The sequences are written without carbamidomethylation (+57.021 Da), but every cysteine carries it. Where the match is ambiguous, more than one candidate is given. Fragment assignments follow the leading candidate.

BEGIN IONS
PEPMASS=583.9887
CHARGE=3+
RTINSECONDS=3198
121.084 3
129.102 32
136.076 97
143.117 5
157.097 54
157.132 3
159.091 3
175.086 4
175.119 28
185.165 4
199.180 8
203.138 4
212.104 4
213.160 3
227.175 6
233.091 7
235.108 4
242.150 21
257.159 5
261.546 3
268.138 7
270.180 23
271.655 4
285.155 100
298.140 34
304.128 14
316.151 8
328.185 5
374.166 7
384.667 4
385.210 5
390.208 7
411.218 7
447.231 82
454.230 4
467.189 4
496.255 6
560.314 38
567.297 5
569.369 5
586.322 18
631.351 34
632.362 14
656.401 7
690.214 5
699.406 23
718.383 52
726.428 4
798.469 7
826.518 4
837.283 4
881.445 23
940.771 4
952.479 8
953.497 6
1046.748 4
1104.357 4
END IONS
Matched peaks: 175.119 y1, 390.208 y3, 447.231 y4, 560.314 y5, 631.351 y6, 718.383 y7, 881.445 y8, 952.479 y9, 632.362 y12^2+, 374.166 b3, 586.322 b5, 699.406 b6, 798.469 b7, 271.655 y5-H2O^2+, 185.165 int. IV-CO, 213.160 int. IV, 235.108 int. AY, 242.150 int. ALG, 328.185 int. DIV, 136.076 immonium Y
Shortlist: {"(carb)-SKDIVLVAYSALGSQR": "secure, 99%"}
Elemental formula: C76H128N22O25
Mass error: +1.2 ppm
Backbone bonds with an ion: 12 of 15
Residues the ladder does not order: S1-D3, S14-Q15

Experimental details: The sample analysed here came from Homo sapiens. Experimental condition: material: lung tissue; clinical group: lung squamous cell carcinoma tumor; method: label-free LC-MS/MS, Q Exactive, basic reversed-phase fractionation; fraction: bRPLC fraction 03. The peptides result from digestion with trypsin. The fragments were produced by HCD.